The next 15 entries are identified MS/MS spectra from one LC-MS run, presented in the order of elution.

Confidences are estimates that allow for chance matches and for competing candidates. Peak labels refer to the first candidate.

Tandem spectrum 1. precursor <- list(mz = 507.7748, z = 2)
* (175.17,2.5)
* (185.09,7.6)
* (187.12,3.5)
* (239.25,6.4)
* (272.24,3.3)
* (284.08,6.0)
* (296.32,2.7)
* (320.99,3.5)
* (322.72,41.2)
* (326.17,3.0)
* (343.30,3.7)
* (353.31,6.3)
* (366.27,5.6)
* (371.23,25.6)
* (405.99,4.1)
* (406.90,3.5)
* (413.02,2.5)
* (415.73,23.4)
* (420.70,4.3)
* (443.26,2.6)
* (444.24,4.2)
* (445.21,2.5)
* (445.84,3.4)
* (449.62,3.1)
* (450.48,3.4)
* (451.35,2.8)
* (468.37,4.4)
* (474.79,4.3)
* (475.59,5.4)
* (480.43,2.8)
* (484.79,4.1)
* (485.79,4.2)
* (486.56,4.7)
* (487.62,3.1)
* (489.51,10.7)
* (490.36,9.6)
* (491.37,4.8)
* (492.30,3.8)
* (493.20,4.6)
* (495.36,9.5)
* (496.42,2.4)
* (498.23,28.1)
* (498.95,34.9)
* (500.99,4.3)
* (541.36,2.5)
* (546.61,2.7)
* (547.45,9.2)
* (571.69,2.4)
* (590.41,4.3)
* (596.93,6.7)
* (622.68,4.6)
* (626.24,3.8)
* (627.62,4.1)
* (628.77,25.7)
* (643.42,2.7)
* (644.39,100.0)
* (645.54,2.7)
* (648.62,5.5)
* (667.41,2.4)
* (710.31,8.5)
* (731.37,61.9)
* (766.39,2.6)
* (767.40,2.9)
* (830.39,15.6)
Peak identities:
y6 644.39
y7 731.37
y6²⁺ 322.72
parent-H2O²⁺ 498.95
b4 371.23
y8²⁺ 415.73
y8 830.39
y5 or b6-H2O 547.45
b2 185.09
b4-H2O 353.31
b5 468.37
a4 343.30
y6 isotope 645.54
y1 175.17
Proposed peptides:
  LAVSPPGM(+15.99)AR, secure
Mass error: +2.2 ppm
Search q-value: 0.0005

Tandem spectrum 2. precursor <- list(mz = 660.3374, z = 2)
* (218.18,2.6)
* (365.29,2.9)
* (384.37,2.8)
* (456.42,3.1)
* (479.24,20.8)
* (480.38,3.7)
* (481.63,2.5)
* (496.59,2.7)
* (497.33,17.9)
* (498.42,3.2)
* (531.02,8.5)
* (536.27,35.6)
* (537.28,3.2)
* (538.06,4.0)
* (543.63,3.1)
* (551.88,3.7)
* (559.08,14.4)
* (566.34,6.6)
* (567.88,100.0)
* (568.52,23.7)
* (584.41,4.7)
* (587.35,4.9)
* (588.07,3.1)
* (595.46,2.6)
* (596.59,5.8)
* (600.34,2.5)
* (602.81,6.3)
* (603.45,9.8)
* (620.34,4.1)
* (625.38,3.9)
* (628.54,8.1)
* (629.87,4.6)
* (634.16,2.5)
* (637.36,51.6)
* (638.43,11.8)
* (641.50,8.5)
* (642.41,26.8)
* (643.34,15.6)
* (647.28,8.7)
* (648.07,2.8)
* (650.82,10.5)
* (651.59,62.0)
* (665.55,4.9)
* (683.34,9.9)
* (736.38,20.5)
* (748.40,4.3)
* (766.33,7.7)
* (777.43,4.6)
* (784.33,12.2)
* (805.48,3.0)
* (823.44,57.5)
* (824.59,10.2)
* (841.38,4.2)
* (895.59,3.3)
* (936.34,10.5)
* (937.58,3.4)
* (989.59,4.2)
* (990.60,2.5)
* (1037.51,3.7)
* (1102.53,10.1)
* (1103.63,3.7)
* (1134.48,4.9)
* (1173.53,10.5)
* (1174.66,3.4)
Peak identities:
y11²⁺ 567.88
parent-H2O²⁺ 651.59
y8 823.44
y6 637.36
y5 536.27
y4 or b6-H2O 479.24
y7 736.38
b6 497.33
b9 784.33
y6 isotope 638.43
b13 1173.53
y8 isotope 824.59
b12 1102.53
b8 683.34
y12²⁺ 603.45
b9-H2O 766.33
b7-H2O 566.34
b7 584.41
b10 841.38
y6-NH3 620.34
b12 isotope 1103.63
y10 1037.51
b13 isotope 1174.66
y5 isotope 537.28
b6 isotope 498.42
y8-H2O 805.48
y3 365.29
y2 218.18
Proposed peptides:
  GGAPTLSVTGNM(+15.99)AK, secure
Mass error: +3.9 ppm
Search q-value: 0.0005

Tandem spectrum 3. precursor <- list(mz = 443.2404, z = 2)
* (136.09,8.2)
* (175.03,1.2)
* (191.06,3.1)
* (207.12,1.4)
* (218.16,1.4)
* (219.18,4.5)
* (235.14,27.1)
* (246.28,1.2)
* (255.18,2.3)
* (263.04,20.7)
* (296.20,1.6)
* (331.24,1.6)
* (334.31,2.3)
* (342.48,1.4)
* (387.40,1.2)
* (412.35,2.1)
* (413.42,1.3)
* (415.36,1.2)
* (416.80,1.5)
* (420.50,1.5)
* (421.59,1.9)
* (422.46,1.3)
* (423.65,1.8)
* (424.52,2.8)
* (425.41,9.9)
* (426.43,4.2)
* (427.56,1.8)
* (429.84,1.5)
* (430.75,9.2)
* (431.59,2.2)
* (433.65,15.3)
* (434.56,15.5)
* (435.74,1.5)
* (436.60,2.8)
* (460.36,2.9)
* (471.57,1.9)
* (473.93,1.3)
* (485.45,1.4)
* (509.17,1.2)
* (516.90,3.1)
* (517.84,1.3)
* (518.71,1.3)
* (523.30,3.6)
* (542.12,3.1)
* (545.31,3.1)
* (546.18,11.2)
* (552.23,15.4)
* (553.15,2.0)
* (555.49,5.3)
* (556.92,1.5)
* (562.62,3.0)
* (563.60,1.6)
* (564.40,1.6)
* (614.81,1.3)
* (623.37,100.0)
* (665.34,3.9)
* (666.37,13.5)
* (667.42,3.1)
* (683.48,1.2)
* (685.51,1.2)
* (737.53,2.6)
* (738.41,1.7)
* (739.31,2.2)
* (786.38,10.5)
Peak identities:
y5 623.37
a2 235.14
b2 263.04
parent-H2O²⁺ 434.56
y6 786.38
imm. Y 136.09
b4 555.49
y4 460.36
b6 739.31
Proposed peptides:
  VYYEIAK, secure
Mass error: +2.1 ppm
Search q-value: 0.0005

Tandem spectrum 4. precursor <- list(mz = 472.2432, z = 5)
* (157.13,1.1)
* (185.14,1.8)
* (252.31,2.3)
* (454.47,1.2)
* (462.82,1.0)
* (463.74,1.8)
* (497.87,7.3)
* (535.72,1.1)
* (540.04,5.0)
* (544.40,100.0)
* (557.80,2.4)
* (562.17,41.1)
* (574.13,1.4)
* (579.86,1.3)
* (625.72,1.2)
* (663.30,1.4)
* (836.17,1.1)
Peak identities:
y4²⁺ 252.31
Proposed peptides:
  LAGELHQEQENYKNAESLRK, probable
Mass error: +1.1 ppm
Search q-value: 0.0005

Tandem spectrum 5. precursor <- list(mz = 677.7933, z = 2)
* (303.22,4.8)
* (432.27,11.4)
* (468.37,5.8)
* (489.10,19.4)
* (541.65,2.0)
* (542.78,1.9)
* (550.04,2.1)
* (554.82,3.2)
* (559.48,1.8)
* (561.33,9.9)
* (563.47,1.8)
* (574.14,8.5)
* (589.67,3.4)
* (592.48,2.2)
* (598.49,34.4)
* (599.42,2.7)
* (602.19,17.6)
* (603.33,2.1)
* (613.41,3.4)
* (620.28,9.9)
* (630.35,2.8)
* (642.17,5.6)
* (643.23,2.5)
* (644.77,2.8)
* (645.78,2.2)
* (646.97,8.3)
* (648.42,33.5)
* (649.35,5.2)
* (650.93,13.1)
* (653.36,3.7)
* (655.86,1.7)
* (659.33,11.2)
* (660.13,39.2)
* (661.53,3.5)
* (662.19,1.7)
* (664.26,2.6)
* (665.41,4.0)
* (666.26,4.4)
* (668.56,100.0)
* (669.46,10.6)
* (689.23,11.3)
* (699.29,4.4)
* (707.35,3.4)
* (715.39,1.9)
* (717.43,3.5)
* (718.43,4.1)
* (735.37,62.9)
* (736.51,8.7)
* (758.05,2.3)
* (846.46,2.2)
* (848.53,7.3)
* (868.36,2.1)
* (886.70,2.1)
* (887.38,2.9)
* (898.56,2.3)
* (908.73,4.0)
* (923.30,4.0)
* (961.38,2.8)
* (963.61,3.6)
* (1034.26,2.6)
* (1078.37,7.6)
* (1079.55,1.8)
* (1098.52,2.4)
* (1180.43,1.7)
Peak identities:
parent-H2O²⁺ 668.56
y6 735.37
y5 648.42
b4-H2O 489.10
b5-H2O 602.19
y3 432.27
b6-H2O 689.23
y4 561.33
b5 620.28
y6 isotope 736.51
y7 848.53
y5 isotope 649.35
y2 303.22
y6-NH3 718.43
b8 923.30
y8 963.61
y6-H2O 717.43
y10²⁺ 613.41
b6 707.35
y5-H2O 630.35
b5-H2O isotope 603.33
b10 1180.43
Proposed peptides:
  EFDDLSSEEQR, secure
Mass error: +2.7 ppm
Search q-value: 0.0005

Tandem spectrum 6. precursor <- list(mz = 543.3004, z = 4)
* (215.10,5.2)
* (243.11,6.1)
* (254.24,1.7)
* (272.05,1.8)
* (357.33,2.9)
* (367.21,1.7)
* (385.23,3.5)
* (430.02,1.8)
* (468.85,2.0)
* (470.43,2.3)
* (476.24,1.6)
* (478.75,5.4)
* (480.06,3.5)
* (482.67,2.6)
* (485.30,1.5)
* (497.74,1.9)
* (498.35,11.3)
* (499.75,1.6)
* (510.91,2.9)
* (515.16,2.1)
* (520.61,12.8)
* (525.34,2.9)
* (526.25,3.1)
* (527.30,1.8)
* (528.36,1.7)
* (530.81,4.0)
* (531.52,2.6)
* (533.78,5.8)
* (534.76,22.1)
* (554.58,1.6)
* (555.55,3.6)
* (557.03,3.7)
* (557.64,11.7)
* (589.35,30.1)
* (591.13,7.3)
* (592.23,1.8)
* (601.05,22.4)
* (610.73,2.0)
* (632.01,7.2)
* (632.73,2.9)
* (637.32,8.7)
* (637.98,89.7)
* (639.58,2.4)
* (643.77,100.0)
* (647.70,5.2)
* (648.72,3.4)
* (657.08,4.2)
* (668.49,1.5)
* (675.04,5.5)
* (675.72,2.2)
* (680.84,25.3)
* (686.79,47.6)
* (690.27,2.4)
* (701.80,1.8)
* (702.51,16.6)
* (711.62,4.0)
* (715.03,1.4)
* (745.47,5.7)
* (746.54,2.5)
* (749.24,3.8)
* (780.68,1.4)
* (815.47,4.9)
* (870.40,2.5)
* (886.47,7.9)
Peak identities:
y16³⁺ 643.77
y17³⁺ 686.79
y15³⁺ 601.05
y12-H2O²⁺ 702.51
y13³⁺ 520.61
y8²⁺ 498.35
b2 243.11
y6 745.47
a2 215.10
b11²⁺ 657.08
y12²⁺ 711.62
y9²⁺ 555.55
y6 isotope 746.54
Proposed peptides:
  IEQLQHQLANHLALEKER, secure
Mass error: +3.2 ppm
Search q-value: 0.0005

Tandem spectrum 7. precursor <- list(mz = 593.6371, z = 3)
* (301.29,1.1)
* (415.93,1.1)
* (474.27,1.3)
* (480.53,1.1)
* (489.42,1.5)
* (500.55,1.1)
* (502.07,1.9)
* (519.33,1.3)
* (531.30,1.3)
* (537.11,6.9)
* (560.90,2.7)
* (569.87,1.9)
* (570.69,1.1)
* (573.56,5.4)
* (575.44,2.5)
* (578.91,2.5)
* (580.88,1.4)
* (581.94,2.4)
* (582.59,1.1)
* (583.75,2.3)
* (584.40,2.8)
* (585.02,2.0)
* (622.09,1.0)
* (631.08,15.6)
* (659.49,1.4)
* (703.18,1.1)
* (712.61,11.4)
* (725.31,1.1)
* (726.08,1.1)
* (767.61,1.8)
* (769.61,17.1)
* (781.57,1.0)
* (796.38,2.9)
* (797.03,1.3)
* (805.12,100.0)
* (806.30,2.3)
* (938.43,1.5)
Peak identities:
y14²⁺ 805.12
y13²⁺ 769.61
y11²⁺ 631.08
y12²⁺ 712.61
y14³⁺ 537.11
y10²⁺ 573.56
Proposed peptides:
  AVANYDSVEEGEKLVR, probable
Mass error: +2.7 ppm
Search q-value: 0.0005

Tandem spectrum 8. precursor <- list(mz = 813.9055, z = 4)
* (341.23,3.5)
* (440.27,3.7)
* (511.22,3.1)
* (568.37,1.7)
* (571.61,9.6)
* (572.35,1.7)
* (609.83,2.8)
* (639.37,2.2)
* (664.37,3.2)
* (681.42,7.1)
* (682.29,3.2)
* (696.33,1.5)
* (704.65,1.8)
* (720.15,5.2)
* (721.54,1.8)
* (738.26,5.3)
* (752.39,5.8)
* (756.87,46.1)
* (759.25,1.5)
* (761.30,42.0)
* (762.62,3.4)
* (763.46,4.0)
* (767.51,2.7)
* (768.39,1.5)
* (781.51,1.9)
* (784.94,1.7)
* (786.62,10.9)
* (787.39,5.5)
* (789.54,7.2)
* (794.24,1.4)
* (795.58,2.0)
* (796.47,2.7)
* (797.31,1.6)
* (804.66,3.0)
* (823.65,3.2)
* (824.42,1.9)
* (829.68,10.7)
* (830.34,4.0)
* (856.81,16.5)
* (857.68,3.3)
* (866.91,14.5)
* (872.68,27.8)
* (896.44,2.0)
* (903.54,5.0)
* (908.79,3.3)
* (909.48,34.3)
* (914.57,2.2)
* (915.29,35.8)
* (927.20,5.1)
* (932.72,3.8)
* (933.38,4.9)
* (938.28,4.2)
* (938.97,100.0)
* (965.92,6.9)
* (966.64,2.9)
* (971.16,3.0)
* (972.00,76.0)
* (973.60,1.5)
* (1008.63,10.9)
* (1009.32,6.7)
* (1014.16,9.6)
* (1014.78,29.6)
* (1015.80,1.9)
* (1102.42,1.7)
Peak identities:
b20³⁺ 761.30
y15²⁺ 856.81
y21³⁺ 786.62
y27-NH3³⁺ or y27-H2O³⁺ 1008.63
y22³⁺ 829.68
y15³⁺ 571.61
y27³⁺ 1014.16
b4 440.27
b3 341.23
b5 511.22
b7 767.51
b6 639.37
b7 isotope 768.39
Proposed peptides:
  VLQVAQQEAENSEDPKYVDHVNQAASNLR, secure
Mass error: +3.7 ppm
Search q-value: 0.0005

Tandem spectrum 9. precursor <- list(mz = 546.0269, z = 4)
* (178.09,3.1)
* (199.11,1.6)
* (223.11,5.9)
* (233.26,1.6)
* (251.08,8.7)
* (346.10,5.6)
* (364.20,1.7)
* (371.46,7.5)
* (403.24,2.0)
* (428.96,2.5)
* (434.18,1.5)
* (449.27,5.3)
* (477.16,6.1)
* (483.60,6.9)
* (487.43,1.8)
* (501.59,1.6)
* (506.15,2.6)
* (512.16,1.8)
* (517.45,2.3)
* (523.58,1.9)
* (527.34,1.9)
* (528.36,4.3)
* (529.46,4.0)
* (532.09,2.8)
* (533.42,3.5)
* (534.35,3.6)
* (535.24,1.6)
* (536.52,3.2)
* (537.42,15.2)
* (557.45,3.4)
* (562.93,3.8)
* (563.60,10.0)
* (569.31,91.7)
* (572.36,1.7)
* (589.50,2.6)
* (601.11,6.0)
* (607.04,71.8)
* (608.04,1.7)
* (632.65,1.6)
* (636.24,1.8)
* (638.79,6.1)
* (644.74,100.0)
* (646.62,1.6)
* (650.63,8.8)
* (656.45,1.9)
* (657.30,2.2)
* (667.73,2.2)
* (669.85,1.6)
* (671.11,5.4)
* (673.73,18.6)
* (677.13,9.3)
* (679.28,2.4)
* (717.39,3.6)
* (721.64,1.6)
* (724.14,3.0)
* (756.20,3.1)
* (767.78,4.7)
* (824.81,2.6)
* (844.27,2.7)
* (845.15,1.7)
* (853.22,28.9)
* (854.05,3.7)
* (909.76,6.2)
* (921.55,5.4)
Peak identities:
y17³⁺ 644.74
y15³⁺ 569.31
y16³⁺ 607.04
y15²⁺ 853.22
y18³⁺ 673.73
y11²⁺ 650.63
b2 251.08
a2 223.11
b3-H2O 346.10
b5 534.35
b7-H2O 717.39
b5 isotope 535.24
Proposed peptides:
  YSLIGNSFTVKDDTDQIHK, secure
Mass error: +1.6 ppm
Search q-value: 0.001

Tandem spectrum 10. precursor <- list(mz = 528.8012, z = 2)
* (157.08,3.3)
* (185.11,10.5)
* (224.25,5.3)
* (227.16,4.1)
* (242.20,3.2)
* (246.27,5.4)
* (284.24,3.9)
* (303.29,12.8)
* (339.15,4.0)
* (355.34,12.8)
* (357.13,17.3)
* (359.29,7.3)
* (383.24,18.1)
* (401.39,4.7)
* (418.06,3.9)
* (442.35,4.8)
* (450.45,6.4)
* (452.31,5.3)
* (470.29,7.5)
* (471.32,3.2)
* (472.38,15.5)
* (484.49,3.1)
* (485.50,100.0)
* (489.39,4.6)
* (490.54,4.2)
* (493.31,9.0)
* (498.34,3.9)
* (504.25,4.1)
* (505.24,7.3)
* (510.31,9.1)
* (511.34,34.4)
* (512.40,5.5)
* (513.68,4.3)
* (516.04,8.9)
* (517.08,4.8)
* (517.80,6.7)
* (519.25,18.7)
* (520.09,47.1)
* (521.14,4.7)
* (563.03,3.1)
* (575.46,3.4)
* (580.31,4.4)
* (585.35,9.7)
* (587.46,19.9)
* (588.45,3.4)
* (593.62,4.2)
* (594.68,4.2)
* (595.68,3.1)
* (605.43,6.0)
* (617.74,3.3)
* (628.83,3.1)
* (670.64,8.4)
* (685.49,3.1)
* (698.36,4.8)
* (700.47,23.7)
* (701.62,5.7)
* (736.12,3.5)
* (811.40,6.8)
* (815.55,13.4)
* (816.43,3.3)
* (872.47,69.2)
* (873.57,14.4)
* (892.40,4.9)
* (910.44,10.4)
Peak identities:
y9²⁺ 485.50
y8 872.47
parent-H2O²⁺ 520.09
y6 700.47
y5 587.46
b4 357.13
y4 472.38
y8 isotope 873.57
y7 815.55
b2 185.11
b9 910.44
b6 585.35
b5 470.29
y3 359.29
b8 811.40
y6 isotope 701.62
y2 246.27
b5-H2O 452.31
b9-H2O 892.40
b7 698.36
b4-H2O 339.15
y5 isotope 588.45
a2 157.08
y7 isotope 816.43
b3 242.20
b5 isotope 471.32
Proposed peptides:
  SPGDLDILVK, secure
Mass error: +1.5 ppm
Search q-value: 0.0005

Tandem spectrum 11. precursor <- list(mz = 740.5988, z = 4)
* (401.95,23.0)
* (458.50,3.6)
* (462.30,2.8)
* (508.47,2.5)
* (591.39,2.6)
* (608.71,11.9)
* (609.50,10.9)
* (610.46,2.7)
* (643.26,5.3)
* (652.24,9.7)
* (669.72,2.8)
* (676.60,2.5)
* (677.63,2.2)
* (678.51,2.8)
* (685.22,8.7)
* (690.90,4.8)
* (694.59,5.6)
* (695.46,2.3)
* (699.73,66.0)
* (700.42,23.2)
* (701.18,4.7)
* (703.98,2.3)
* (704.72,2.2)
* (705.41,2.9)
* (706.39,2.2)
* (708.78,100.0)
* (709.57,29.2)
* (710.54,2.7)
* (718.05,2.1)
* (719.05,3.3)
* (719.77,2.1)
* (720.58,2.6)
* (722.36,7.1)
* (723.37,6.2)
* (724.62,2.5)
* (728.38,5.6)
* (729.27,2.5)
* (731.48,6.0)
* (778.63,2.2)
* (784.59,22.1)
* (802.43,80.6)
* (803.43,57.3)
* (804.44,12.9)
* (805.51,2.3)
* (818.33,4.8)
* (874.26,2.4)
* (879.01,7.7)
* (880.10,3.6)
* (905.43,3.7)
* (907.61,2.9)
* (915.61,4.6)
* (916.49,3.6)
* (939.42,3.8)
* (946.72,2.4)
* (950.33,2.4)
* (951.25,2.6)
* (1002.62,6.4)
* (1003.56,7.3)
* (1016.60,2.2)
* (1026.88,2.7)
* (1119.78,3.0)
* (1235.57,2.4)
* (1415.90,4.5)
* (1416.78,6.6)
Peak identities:
b22³⁺ 784.59
b7 652.24
b19³⁺ 685.22
y5 722.36
y15²⁺ 939.42
b17²⁺ 905.43
y7 907.61
b19²⁺ 1026.88
b14²⁺ 719.77
Proposed peptides:
  ITHADGGSETIELNHSM(+15.99)NEGQITWFR, probable
Mass error: +3.2 ppm
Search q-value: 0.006

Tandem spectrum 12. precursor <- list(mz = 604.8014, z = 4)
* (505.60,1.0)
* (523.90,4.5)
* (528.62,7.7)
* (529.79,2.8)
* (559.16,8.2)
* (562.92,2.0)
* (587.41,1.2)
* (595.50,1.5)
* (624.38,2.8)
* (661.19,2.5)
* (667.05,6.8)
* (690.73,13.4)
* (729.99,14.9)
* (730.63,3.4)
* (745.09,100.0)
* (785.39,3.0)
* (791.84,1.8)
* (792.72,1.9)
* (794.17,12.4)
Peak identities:
y20³⁺ 745.09
y19³⁺ 690.73
Proposed peptides:
  ALYAQALGDAGKFEEADREFSK, probable
Mass error: +2.4 ppm
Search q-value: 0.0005

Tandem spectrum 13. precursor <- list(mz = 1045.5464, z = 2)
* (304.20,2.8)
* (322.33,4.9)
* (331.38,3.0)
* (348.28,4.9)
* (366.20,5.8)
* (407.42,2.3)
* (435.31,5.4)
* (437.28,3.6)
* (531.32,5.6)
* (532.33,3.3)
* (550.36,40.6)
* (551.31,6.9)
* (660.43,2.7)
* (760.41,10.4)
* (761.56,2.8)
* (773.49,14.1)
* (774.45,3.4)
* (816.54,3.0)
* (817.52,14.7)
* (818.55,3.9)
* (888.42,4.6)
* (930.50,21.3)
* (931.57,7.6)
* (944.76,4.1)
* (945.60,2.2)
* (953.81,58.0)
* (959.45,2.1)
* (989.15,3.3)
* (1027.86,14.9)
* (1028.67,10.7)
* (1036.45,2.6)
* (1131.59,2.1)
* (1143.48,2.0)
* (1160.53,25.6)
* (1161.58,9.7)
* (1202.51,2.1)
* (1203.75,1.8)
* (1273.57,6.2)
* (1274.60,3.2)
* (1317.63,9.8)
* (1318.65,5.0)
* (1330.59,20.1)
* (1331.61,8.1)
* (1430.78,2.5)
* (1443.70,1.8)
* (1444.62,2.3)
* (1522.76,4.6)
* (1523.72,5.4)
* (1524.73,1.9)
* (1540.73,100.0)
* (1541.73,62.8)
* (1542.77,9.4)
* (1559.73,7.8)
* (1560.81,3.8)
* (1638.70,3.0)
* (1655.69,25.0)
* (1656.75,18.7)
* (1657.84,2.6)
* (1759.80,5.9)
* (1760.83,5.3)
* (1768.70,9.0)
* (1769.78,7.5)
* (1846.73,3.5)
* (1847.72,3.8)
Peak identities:
y15 1540.73
y15 isotope 1541.73
y18²⁺ 953.81
b5 550.36
y11 1160.53
y16 1655.69
b9 930.50
y13 1330.59
y16 isotope 1656.75
b8 817.52
y7 773.49
b7 760.41
b13 1317.63
y11 isotope 1161.58
y17 1768.70
y13 isotope 1331.61
b15 1559.73
b9 isotope 931.57
y17 isotope 1769.78
b5 isotope 551.31
y12 1273.57
b17 1759.80
y5 531.32
b4 435.31
y15-NH3 1523.72
b17 isotope 1760.83
b13 isotope 1318.65
y15-H2O 1522.76
y8 888.42
b8 isotope 818.55
b15 isotope 1560.81
b18 isotope 1847.72
b18 1846.73
y7 isotope 774.45
y19²⁺ 989.15
y12 isotope 1274.60
y16-NH3 1638.70
b3-H2O 304.20
b7 isotope 761.56
y6 660.43
parent-H2O²⁺ 1036.45
b14 1430.78
b12 1202.51
y9 959.45
b11 1131.59
y11-NH3 1143.48
y15-NH3 isotope 1524.73
y14 1443.70
Proposed peptides:
  IAHLDPLGINSADLEAESPK, secure
Mass error: +4.4 ppm
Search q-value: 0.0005

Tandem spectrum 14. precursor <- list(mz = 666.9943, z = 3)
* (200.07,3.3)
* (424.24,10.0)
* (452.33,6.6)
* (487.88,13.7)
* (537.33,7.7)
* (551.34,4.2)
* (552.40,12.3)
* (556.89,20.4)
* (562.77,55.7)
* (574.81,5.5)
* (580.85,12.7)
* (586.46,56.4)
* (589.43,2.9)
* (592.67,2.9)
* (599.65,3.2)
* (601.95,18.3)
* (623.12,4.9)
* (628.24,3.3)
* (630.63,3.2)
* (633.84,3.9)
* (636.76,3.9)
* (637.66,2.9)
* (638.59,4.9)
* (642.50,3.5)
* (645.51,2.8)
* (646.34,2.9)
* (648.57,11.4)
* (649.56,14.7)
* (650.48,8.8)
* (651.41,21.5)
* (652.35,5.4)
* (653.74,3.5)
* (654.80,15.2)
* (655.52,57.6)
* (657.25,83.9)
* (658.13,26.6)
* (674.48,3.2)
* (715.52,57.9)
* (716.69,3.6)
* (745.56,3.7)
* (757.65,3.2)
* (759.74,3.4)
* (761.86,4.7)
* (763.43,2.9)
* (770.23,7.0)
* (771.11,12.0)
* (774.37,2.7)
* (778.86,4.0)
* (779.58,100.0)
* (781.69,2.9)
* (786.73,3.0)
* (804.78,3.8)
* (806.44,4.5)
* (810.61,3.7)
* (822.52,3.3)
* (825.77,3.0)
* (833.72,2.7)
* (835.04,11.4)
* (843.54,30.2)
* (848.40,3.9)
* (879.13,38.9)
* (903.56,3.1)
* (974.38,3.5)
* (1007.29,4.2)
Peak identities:
y14²⁺ 779.58
y13²⁺ 715.52
y16³⁺ 586.46
y15³⁺ 562.77
y16²⁺ 879.13
y15²⁺ 843.54
b6-H2O 651.41
y11²⁺ 601.95
b12-H2O²⁺ or b12-NH3²⁺ 654.80
y9²⁺ 487.88
b5-H2O 552.40
b4-H2O 424.24
y10²⁺ 537.33
y9 974.38
y6 674.48
y8 903.56
Proposed peptides:
  ELAQQVQEVANDFGHASR, secure
Mass error: +2.8 ppm
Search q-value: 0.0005

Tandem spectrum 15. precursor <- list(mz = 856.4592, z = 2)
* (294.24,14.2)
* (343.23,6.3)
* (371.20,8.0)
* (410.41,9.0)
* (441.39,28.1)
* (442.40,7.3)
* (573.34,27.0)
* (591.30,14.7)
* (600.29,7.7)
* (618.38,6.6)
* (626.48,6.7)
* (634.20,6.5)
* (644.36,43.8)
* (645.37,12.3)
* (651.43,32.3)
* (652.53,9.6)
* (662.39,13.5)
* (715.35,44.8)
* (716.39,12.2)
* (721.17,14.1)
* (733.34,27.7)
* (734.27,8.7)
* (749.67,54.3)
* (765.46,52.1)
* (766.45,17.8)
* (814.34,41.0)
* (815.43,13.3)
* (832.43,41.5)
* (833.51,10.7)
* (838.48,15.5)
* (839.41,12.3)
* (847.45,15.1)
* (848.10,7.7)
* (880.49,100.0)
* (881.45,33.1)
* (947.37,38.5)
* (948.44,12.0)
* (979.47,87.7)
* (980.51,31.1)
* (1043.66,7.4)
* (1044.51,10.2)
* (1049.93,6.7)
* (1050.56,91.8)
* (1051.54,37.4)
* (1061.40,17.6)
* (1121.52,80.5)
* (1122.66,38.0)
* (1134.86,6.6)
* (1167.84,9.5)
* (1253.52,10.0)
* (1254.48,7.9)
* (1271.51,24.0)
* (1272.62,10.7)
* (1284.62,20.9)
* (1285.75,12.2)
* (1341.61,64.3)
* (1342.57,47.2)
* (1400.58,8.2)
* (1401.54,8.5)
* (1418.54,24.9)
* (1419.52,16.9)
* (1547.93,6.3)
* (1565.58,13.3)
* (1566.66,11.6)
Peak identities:
y7 880.49
y9 1050.56
y8 979.47
y10 1121.52
y12 1341.61
y14²⁺ 749.67
y6 765.46
y12 isotope 1342.57
b8-H2O 715.35
b7-H2O 644.36
b9 832.43
b9-H2O 814.34
b10 947.37
y10 isotope 1122.66
y9 isotope 1051.54
y7 isotope 881.45
y5 651.43
y8 isotope 980.51
y3 441.39
b8 733.34
b6-H2O 573.34
b14 1418.54
b13 1271.51
y11 1284.62
y6 isotope 766.45
b11 1061.40
b14 isotope 1419.52
parent-H2O²⁺ 847.45
b6 591.30
y2 294.24
y13²⁺ 721.17
b7 662.39
b9-H2O isotope 815.43
b15 1565.58
b7-H2O isotope 645.37
b8-H2O isotope 716.39
y11 isotope 1285.75
b10 isotope 948.44
b15 isotope 1566.66
b9 isotope 833.51
b13 isotope 1272.62
b11-NH3 1044.51
b13-H2O 1253.52
y5 isotope 652.53
b8 isotope 734.27
b14-NH3 1401.54
b14-H2O 1400.58
b4 371.20
b11-H2O 1043.66
y3 isotope 442.40
a4 343.23
b15-H2O 1547.93
Proposed peptides:
  TLGVGYAAVDNPIFFK, secure
Mass error: +3.4 ppm
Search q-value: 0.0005

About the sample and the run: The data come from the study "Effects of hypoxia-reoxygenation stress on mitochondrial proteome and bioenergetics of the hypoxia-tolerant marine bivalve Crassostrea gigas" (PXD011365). Species: Magallana gigas. The study asks how hypoxia-reoxygenation stress changes mitochondrial function and the mitochondrial proteome and phosphoproteome of the hypoxia-tolerant Pacific oyster. Gill mitochondria from oysters exposed to normoxia (control), 24 h hypoxia, or hypoxia followed by 1 h reoxygenation were analysed. Total mitochondrial proteome (n=3 per condition) and phosphoprotein-enriched fractions (n=5 per condition) were measured. Experimental condition: material: gill mitochondria. The enzyme used for digestion was trypsin. The fragments were produced by CID. The fragment scans are low resolution (about ±0.5 m/z).